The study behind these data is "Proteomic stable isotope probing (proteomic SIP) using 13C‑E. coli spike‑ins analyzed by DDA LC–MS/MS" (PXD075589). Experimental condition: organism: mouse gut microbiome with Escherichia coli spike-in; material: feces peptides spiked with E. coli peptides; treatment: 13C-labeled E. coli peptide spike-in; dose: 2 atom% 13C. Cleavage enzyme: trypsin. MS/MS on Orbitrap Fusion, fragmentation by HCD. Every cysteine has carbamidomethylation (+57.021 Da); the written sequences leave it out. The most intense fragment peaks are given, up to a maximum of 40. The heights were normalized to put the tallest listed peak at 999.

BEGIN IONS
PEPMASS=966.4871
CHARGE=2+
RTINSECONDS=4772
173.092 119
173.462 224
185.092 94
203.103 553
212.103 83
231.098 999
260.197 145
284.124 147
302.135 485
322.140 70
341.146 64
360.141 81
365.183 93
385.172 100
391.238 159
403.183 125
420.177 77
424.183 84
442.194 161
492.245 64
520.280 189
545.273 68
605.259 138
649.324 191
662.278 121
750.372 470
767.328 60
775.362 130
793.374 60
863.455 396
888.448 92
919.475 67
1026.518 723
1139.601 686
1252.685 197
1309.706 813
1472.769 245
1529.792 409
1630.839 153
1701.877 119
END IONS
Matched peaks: -
Proposed peptide: no peptide assigned
Precursor neutral mass: 1930.960 Da